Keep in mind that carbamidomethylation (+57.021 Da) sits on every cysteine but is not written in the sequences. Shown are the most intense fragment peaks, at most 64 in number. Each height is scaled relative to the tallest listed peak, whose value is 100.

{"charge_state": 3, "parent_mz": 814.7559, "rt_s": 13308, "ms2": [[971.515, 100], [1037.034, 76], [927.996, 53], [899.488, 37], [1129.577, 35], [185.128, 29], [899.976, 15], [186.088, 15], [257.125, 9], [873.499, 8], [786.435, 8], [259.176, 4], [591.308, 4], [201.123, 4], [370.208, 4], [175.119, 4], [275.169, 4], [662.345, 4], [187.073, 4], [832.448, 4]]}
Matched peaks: 275.17 y3; 591.31 y7; 662.35 y8; 832.45 y10; 786.44 y16^2+; 899.49 y18^2+; 928.00 y19^2+; 971.52 y20^2+; 1037.03 y21^2+; 1129.58 y23^2+; 185.13 b2; 370.21 b4; 186.09 internal GQ; 187.07 internal EG; 257.13 internal AGQ
Likeliest peptide: LAGQMSGPELLDRLEGLAGSTAAGK
Assignment confidence: 90%
Mods: none; Formula: C103H176N30O36S; Monoisotopic mass: 2441.2584 Da; Precursor mass error: -5.1 ppm; Explained intensity: 92%; Cleavages seen: 10 of 24; Source protein: Uncharacterized protein (PP_0509, Q88QI3); Position in protein: 63-87; Taxon: Pseudomonas putida; Precursor neutral mass: 2441.246 Da

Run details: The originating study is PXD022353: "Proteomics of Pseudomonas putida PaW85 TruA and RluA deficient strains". The sample derives from Pseudomonas putida KT2440. The sample: strain: PaW85 (KT2440 isogenic); material: whole cells; genotype: wild type; medium: M9 glucose + casamino acids; time: mid-log phase. Cleaved with trypsin. Instrument used: LTQ Orbitrap XL.